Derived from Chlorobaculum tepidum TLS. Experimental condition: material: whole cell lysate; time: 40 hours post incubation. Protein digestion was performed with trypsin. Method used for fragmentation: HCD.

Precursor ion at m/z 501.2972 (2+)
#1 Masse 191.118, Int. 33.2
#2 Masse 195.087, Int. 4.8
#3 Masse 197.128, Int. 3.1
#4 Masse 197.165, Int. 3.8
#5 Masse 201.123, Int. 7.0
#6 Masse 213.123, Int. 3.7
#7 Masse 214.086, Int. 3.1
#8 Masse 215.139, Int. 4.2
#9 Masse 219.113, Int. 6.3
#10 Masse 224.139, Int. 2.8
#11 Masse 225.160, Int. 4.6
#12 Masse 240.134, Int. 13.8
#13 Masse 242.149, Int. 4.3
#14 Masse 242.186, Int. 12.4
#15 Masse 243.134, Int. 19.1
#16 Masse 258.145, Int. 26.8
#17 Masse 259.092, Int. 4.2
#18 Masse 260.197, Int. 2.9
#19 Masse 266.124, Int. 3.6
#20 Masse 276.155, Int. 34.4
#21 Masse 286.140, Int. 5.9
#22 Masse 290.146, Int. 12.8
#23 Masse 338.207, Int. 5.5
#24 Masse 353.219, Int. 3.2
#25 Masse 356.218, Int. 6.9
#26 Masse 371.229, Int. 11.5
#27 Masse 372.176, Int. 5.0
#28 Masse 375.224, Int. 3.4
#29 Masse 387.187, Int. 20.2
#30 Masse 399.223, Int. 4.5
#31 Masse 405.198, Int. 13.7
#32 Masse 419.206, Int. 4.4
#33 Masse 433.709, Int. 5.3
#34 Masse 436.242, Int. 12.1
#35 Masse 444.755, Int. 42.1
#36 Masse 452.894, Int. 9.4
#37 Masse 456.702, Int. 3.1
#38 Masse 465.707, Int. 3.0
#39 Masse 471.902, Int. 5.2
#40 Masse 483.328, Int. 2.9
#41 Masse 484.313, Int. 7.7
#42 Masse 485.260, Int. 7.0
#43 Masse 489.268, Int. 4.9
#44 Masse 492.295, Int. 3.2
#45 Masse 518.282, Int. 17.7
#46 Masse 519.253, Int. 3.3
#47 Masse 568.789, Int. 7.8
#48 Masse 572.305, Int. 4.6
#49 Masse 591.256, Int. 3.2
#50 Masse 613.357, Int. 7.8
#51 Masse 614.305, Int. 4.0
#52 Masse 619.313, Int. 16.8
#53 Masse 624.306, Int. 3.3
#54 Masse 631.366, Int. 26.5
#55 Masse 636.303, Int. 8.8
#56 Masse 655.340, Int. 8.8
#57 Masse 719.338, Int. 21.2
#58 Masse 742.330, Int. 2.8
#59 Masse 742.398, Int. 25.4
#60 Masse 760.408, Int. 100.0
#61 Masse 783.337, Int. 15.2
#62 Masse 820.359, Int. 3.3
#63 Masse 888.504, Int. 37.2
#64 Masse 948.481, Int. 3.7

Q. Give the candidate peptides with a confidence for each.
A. {"IKELLEEK": "very strong"}

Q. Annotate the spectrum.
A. y2 +EK at 276.155; y3 +E at 405.198; y4 +L at 518.282; y5 +L at 631.366; y6 +E at 760.408; y7 +K at 888.504; y7(2+) at 444.755; b2 +IK at 242.186; b3 +E at 371.229; b4 +L at 484.313; y2-H2O at 258.145; y3-H2O at 387.187; y5-H2O at 613.357; y6-H2O at 742.398; y7-NH3(2+) at 436.242; b2-NH3 at 225.160; b3-H2O at 353.219; precursor-H2O(2+) at 492.295; EL-CO internal at 215.139; EL internal at 243.134; EE internal at 259.092; ELL-H2O internal at 338.207; ELL internal at 356.218; LEE internal at 372.176; ELLE internal at 485.260

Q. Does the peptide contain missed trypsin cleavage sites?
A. 1, on the C-terminal side of K2.